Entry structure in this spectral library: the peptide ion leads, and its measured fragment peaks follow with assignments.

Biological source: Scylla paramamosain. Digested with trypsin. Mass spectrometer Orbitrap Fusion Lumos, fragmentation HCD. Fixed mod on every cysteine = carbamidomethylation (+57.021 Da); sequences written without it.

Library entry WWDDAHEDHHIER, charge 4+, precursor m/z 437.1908
[
m/z=102.0551; h=5; label=imm(E)
m/z=110.0714; h=100; label=imm(H)
m/z=120.0809; h=10
m/z=127.0867; h=8
m/z=129.0659; h=4
m/z=129.1023; h=12
m/z=130.0652; h=38
m/z=132.0809; h=15
m/z=136.0758; h=15
m/z=138.0662; h=4
m/z=143.1180; h=4
m/z=144.0808; h=7
m/z=147.1129; h=5
m/z=158.0925; h=5; label=y_1-NH3
m/z=159.0917; h=38; label=imm(W)
m/z=170.0600; h=20
m/z=171.0918; h=5
m/z=175.1190; h=43; label=y_1
m/z=182.0812; h=7
m/z=193.0972; h=4
m/z=195.0876; h=6
m/z=197.1284; h=22
m/z=199.0866; h=4
m/z=209.1033; h=5; label=int(AH)
m/z=212.1030; h=5
m/z=215.1391; h=40; label=int(IE-CO)
m/z=223.1554; h=5; label=int(HI-CO)
m/z=225.1235; h=4; label=int(IE-H2O)
m/z=229.1548; h=4
m/z=239.1029; h=4
m/z=239.1140; h=8; label=int(HE-CO)
m/z=243.1340; h=4; label=int(IE)
m/z=251.1504; h=5; label=int(HI)
m/z=252.1090; h=9
m/z=267.1090; h=5; label=int(HE)
m/z=277.6560; h=17; label=y_4^2+
m/z=292.1405; h=12
m/z=296.1354; h=4
m/z=304.1617; h=11; label=y_2
m/z=316.1454; h=14
m/z=324.1303; h=4; label=int(DAH)
m/z=346.1853; h=7; label=y_5^2+
m/z=375.1985; h=8
m/z=382.1359; h=6; label=int(HED)
m/z=393.1878; h=6
m/z=415.1723; h=5
m/z=417.2456; h=23; label=y_3
m/z=420.1877; h=4; label=y_10^3+
m/z=432.1990; h=5
m/z=450.2098; h=6
m/z=459.1959; h=6
m/z=468.2199; h=4; label=y_7^2+
m/z=477.2091; h=5
m/z=516.2208; h=7
m/z=534.2310; h=5
m/z=536.7494; h=5; label=y_8^2+
m/z=554.3044; h=18; label=y_4
m/z=613.2731; h=8
m/z=631.2835; h=16
m/z=691.3632; h=12; label=y_5
m/z=776.3882; h=6
m/z=806.3896; h=5; label=y_6
m/z=852.2795; h=4
m/z=935.4335; h=7; label=y_7
]
Probability: 0.99

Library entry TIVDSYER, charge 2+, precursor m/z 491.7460
[
m/z=101.0710; h=9
m/z=102.0551; h=2; label=imm(E)
m/z=110.0713; h=16
m/z=112.0870; h=2; label=imm(R-NH3)
m/z=113.0710; h=2
m/z=115.0866; h=2
m/z=120.0808; h=6
m/z=127.0866; h=4
m/z=129.1023; h=4
m/z=136.0757; h=24; label=imm(Y)
m/z=142.1226; h=5
m/z=143.1179; h=6
m/z=156.0768; h=3
m/z=158.0924; h=5; label=y_1-NH3
m/z=159.0763; h=2
m/z=169.1336; h=2
m/z=173.1284; h=4
m/z=175.1189; h=28; label=y_1
m/z=178.3040; h=6
m/z=185.0556; h=11; label=int(DS-H2O)
m/z=187.1078; h=2; label=int(VD-CO)
m/z=187.1440; h=100; label=a_2
m/z=201.1233; h=3
m/z=203.0662; h=6; label=int(DS)
m/z=207.1127; h=2
m/z=215.1026; h=3; label=int(VD)
m/z=215.1390; h=13; label=b_2
m/z=223.1077; h=3; label=int(SY-CO)
m/z=226.1187; h=2
m/z=231.0612; h=5
m/z=237.1234; h=3
m/z=251.1027; h=3; label=int(SY)
m/z=265.1185; h=3; label=int(YE-CO)
m/z=266.6352; h=4
m/z=269.1243; h=4
m/z=284.1241; h=2; label=int(VDS-H2O)
m/z=287.1349; h=5; label=y_2-NH3
m/z=293.1132; h=5; label=int(YE)
m/z=302.1348; h=4; label=int(VDS)
m/z=304.1616; h=2; label=y_2
m/z=348.1185; h=2
m/z=359.2396; h=2
m/z=364.1978; h=3
m/z=395.2029; h=8
m/z=420.2110; h=2
m/z=442.2769; h=3
m/z=450.1976; h=3; label=y_3-NH3
m/z=467.2249; h=2; label=y_3
m/z=513.3138; h=2
m/z=531.3243; h=2
m/z=532.2623; h=9
m/z=532.3273; h=2
m/z=537.2292; h=2; label=y_4-NH3
m/z=554.2566; h=43; label=y_4
m/z=630.3355; h=5
m/z=631.3954; h=2
m/z=645.3462; h=4
m/z=651.2731; h=2; label=y_5-H2O
m/z=652.2560; h=3; label=y_5-NH3
m/z=669.2832; h=24; label=y_5
m/z=727.3876; h=5
m/z=750.3416; h=2; label=y_6-H2O
m/z=768.3516; h=53; label=y_6
m/z=857.4250; h=4
]
Probability: 0.99